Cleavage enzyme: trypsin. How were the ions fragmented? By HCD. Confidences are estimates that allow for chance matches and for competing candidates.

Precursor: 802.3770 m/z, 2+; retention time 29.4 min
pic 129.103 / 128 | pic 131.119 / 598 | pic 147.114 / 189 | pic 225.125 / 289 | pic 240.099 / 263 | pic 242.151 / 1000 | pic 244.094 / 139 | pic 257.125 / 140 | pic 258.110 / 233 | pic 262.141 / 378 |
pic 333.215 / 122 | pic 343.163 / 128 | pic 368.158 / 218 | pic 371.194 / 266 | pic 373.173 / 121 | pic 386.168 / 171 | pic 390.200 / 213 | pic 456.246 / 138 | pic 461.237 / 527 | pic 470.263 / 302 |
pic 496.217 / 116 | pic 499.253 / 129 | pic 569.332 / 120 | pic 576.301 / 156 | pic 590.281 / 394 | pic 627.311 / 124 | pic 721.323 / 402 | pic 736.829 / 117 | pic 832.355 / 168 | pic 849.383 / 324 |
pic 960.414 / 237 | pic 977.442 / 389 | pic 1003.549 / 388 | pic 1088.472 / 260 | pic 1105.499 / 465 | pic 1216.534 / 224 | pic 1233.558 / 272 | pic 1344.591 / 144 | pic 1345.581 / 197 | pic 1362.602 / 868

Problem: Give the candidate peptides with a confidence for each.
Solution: LQEQQQQMEAQDK
Confidence: 99%

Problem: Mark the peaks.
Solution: y1-H2O 129.103; y1 147.114; b2-NH3 225.125; internal QE-H2O 240.099; b2 242.151; internal QD 244.094; internal QQ 257.125; internal QE 258.110; y2 262.141; internal QEQ-H2O 368.158; b3 371.194; y3-NH3 373.173; internal QEQ 386.168; y3 390.200; y4 461.237; b4 499.253; y5 590.281; b5 627.311; y6 721.323; y12-H2O^2 736.829; y7-NH3 832.355; y7 849.383; y8-NH3 960.414; y8 977.442; y9-NH3 1088.472; y9 1105.499; y10-NH3 1216.534; y10 1233.558; y11-H2O 1344.591; y11-NH3 1345.581; y11 1362.602